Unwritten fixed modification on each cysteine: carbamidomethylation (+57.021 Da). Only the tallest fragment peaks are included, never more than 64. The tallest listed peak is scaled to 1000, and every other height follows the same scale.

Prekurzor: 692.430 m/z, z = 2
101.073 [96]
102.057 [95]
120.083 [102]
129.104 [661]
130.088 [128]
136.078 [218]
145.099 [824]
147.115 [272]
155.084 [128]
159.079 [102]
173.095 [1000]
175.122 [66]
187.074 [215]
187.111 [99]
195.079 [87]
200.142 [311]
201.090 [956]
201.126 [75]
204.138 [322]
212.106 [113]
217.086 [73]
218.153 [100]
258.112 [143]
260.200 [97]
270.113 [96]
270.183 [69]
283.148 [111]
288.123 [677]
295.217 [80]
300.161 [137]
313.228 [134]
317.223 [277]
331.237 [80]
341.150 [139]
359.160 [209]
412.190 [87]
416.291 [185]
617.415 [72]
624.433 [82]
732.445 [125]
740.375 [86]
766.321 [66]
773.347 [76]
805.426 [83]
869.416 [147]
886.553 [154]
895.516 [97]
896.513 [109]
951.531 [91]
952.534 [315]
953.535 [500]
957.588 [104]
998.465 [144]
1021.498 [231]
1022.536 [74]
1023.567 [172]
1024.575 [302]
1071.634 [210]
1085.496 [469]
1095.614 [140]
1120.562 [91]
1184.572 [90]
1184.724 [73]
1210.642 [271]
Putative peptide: AKINAGSAVVNVLK [probable, 90%]
Elemental formula: C61H110N18O18; Monoisotopic mass: 1382.8245 Da; Intensity explained: 17%; Backbone bonds with an ion: 6 of 13; Neutral mass: 1382.845 Da; Stretches of unproven order: A1-K2, G6-V12
Peak labels:
y1-H2O	129.104
y1-NH3	130.088
y1	147.115
b2	200.142
y2	260.200
b3-H2O	295.217
b3	313.228
y9	886.553
y10	957.588
y11	1071.634
y12	1184.724
Looks chimeric with: AEVSEEM(ox)FDLAK (2+), giving b2 201.090, y2 218.153, b3 300.161, y3 331.237, y6 740.375, y7 869.416, y8 998.465, y9 1085.496, y10 1184.572

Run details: Recorded for this sample: material: bacterial cells; medium: meat simulation medium; time: exponential growth phase. Cleaved with trypsin. Fragmentation was carried out by HCD, with Q Exactive HF-X as the instrument.